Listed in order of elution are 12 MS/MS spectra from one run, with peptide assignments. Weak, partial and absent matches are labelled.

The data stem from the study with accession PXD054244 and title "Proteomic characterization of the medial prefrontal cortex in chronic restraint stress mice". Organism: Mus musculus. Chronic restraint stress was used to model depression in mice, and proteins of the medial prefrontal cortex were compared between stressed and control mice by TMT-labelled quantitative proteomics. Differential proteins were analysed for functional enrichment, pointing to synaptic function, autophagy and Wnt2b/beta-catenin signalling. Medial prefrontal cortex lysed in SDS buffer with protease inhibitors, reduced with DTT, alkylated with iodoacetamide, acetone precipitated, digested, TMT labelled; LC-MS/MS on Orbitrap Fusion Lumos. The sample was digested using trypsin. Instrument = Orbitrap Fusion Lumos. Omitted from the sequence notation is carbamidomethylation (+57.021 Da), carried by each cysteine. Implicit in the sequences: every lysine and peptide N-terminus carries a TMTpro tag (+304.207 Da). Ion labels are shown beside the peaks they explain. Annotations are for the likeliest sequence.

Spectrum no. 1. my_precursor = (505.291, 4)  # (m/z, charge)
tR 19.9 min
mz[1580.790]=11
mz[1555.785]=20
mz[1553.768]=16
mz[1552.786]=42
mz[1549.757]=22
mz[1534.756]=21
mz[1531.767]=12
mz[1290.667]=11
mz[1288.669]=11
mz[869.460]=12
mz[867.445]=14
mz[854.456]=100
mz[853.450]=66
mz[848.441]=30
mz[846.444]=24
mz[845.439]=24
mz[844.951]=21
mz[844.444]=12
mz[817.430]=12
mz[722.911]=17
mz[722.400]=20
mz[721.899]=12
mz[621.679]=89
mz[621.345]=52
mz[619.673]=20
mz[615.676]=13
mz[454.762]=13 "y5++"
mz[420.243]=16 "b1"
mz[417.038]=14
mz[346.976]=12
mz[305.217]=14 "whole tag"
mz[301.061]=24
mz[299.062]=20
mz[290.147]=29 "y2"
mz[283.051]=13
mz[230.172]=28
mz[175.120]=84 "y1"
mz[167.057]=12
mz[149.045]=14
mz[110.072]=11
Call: DKEEGKEDR, fairly confident
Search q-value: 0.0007
Protein's organism: Mus musculus
Neutral mass: 2017.135 Da

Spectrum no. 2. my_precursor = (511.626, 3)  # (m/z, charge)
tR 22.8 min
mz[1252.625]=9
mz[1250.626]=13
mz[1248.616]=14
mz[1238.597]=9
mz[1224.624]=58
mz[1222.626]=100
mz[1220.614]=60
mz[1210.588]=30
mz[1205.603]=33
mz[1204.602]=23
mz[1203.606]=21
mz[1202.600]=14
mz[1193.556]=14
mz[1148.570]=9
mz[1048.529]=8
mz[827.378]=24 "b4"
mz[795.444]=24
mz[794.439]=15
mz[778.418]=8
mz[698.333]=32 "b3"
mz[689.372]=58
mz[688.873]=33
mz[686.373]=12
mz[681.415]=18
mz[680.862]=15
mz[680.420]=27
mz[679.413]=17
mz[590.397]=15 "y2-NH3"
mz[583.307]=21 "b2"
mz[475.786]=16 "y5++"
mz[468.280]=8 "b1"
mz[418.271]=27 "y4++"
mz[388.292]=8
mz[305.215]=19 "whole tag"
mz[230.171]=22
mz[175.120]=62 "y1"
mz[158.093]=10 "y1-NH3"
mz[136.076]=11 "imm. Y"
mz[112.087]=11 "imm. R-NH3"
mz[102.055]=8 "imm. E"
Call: YDDEVKR, confident
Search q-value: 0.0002
Protein's organism: Mus musculus
Neutral mass: 1531.856 Da

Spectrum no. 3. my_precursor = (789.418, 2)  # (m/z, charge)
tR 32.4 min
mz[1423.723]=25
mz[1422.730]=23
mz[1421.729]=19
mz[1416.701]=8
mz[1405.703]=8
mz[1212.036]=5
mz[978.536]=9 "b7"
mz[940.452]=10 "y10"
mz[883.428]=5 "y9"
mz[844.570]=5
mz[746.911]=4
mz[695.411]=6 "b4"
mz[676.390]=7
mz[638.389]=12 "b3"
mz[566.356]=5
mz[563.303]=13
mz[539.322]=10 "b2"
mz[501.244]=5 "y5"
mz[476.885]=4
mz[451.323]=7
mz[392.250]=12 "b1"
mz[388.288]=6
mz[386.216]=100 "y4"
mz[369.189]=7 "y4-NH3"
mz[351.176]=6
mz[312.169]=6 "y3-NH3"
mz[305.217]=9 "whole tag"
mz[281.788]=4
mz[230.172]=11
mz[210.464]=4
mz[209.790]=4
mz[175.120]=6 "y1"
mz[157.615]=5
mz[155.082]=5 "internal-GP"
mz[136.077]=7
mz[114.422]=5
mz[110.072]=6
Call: SFVGPGEVDGPGR, confident
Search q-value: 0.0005
Protein's organism: Mus musculus
Neutral mass: 1576.821 Da

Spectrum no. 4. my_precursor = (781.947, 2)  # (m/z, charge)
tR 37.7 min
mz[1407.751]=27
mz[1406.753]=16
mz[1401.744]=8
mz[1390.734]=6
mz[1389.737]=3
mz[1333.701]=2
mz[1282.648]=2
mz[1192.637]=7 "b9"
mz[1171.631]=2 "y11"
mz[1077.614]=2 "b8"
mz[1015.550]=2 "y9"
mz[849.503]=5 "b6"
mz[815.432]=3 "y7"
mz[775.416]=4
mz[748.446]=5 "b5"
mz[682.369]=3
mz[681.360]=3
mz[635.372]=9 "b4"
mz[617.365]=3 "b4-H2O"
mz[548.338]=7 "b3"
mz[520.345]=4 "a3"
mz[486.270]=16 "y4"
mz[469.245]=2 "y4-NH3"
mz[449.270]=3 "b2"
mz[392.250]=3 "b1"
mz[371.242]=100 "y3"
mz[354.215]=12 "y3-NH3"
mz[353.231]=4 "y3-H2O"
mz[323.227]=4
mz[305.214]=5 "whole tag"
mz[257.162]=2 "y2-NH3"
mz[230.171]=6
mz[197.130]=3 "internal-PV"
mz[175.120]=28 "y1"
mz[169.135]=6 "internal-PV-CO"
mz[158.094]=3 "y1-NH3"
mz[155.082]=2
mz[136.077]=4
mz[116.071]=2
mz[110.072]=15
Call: SGVSITIDDPVR, fairly confident
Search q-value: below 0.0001
Protein's organism: Mus musculus
Neutral mass: 1561.879 Da

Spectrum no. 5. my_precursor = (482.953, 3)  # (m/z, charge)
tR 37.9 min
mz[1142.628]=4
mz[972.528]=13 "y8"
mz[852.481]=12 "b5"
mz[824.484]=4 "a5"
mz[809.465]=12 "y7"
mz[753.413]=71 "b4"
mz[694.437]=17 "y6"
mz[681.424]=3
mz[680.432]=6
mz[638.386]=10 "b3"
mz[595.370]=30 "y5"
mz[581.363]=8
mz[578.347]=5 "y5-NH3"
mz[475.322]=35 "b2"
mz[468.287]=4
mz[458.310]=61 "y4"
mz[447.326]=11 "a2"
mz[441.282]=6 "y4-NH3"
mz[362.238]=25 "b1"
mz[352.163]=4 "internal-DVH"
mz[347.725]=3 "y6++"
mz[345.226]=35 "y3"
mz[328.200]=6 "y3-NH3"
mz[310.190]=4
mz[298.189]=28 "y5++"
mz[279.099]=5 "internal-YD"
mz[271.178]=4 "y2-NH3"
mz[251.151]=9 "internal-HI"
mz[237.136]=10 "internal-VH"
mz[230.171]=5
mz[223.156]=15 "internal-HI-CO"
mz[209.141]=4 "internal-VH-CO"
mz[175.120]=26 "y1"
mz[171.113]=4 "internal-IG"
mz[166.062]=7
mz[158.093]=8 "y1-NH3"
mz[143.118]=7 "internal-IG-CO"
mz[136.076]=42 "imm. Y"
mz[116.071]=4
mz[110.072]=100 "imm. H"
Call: GIYDVHIGLR, confident
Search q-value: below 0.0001
Neutral mass: 1445.837 Da

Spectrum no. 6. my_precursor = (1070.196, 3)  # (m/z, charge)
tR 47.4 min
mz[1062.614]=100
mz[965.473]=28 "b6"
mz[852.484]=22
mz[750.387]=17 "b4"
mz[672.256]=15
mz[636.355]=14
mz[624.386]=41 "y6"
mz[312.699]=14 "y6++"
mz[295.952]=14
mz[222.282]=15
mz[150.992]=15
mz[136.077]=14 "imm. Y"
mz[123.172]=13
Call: GSWDSQQDGSGYESDGAVPLPM(ox)PGPVVR, tentative
Neutral mass: 3207.566 Da

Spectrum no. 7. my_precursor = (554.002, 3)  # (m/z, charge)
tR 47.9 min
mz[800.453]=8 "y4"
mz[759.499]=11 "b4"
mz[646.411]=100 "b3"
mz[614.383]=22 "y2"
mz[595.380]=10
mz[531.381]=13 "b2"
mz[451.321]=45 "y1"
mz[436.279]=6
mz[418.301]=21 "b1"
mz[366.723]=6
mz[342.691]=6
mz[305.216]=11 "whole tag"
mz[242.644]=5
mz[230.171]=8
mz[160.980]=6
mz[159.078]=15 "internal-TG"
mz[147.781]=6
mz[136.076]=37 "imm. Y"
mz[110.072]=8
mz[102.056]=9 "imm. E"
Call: LLDITGEYK, confident
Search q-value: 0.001
Protein's organism: Mus musculus
Neutral mass: 1658.984 Da

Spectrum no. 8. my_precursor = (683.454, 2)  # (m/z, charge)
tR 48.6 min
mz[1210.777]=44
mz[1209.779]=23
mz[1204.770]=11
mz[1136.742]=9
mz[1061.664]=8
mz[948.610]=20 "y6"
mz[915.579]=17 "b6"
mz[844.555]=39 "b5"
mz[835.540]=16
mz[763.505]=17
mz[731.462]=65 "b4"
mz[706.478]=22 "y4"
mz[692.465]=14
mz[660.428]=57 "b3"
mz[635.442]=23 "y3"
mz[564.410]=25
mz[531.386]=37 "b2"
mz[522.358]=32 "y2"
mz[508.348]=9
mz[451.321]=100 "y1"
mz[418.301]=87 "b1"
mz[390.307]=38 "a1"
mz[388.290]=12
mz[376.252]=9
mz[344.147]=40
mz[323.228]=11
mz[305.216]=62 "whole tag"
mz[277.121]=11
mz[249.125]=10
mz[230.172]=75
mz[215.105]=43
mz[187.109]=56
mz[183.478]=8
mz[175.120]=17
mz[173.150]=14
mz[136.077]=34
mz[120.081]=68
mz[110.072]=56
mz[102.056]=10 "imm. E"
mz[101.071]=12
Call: ILEALAK, confident
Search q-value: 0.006
Protein's organism: Mus musculus
Neutral mass: 1364.893 Da

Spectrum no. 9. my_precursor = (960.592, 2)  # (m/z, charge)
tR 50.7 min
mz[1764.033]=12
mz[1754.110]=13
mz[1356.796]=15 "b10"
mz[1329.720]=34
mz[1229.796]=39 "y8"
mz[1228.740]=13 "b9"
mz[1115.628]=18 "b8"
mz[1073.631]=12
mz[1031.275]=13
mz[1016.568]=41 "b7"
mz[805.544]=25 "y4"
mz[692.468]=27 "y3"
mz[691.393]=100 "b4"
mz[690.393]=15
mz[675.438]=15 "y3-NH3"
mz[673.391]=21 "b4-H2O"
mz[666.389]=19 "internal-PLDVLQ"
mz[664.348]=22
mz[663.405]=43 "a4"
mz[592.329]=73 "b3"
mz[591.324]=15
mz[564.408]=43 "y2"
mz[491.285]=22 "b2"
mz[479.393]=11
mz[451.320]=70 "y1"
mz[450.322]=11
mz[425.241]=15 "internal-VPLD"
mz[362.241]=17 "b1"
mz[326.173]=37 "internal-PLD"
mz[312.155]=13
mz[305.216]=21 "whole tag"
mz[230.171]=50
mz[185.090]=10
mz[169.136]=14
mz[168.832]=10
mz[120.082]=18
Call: GETVPLDVLQIK, confident
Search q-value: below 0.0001
Protein's organism: Mus musculus
Neutral mass: 1919.169 Da

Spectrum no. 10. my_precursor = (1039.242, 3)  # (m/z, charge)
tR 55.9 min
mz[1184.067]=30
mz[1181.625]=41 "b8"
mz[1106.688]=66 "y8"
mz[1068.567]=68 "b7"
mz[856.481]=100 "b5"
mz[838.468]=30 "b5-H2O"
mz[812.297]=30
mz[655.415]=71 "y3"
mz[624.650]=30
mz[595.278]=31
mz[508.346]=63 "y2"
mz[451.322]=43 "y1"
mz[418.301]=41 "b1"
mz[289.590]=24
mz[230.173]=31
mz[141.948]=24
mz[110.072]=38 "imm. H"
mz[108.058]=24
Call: LYSSTPDLTIQFHSDPAGLIFGK, fairly confident
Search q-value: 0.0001
Protein's organism: Mus musculus
Neutral mass: 3114.704 Da

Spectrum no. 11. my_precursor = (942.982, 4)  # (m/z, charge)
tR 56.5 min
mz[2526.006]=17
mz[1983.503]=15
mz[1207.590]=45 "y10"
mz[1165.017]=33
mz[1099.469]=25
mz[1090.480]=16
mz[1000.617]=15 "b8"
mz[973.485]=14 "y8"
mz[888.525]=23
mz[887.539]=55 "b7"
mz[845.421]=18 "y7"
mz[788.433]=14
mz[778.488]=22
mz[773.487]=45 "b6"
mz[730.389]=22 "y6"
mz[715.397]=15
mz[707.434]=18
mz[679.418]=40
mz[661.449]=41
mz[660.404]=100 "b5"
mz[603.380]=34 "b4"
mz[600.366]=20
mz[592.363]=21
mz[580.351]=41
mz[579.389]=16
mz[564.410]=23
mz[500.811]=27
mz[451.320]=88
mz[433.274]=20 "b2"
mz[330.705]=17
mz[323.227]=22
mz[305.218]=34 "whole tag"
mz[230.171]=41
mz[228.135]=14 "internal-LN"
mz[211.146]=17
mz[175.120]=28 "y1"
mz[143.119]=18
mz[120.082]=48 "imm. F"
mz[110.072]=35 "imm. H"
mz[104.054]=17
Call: AGGLGLNLQAADTVVIFDSDWNPHQDLQAQDR, fairly confident
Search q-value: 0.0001
Protein's organism: Mus musculus
Neutral mass: 3767.899 Da

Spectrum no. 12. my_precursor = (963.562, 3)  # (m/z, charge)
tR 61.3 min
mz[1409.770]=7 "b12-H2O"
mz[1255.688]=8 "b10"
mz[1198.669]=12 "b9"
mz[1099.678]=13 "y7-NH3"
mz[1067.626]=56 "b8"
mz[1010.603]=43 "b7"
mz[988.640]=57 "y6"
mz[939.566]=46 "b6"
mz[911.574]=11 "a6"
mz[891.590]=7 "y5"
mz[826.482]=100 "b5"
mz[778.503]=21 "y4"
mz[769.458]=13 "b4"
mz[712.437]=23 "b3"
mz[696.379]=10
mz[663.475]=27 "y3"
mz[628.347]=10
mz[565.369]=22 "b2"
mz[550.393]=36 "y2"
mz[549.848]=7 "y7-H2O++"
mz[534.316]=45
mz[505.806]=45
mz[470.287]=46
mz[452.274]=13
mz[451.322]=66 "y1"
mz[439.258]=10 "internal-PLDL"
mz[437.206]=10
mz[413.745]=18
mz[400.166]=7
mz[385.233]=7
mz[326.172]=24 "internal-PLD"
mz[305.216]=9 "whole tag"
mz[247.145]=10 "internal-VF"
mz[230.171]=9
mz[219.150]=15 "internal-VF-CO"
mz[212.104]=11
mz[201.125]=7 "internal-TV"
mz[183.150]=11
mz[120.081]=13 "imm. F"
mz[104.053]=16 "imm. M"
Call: FLFGGLAGMGATVFVQPLDLVK, confident
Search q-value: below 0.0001
Protein's organism: Mus musculus
Neutral mass: 2887.664 Da